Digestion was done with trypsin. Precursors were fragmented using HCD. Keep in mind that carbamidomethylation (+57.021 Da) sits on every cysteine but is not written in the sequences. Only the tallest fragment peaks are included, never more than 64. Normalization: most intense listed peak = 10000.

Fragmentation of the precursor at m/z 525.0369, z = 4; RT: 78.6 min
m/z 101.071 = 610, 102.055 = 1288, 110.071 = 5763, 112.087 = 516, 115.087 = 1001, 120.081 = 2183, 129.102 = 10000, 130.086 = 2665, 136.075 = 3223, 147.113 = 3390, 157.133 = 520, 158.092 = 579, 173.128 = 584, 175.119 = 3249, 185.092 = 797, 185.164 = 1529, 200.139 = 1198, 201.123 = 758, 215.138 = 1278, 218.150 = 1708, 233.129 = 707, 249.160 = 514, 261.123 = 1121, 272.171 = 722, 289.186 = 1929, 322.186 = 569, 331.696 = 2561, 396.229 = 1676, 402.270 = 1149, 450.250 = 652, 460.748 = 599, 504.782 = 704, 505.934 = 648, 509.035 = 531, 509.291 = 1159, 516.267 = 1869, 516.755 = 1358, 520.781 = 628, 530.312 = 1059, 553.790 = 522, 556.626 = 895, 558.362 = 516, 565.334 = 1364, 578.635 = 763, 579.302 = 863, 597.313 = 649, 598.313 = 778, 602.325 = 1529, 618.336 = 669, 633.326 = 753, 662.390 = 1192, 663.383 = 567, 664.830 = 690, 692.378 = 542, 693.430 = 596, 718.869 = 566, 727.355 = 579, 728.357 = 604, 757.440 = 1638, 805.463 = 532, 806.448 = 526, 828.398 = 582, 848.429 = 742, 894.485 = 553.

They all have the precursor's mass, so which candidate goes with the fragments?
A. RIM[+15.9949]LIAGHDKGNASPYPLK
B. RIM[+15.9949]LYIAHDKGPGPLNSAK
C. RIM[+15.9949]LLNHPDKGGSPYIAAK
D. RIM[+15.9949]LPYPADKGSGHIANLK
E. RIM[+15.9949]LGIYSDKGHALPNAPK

C, that is, RIM[+15.9949]LLNHPDKGGSPYIAAK. The b and y ions that match come to 2 for A, 5 for B, 15 for C, 3 for D and 3 for E.

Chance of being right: 99%
Peaks accounted for: immonium H 110.07; immonium R-17 112.09; y1-18 129.10; y1-17 130.09; immonium Y 136.08; y1 147.11; SP internal 185.09; y2-18 200.14; y2-17 201.12; y2 218.15; PY-28 internal 233.13; PY internal 261.12; y3 289.19; y6^2 331.70; y4 402.27; b12^3 450.25; p-64^4 509.04; p-17^4 520.78; b4 530.31; b9^2 553.79; y5 565.33; y12^2 602.33; y6 662.39; y14-18^2 718.87; b6 757.44; y8 806.45; b15^2 848.43; b7 894.49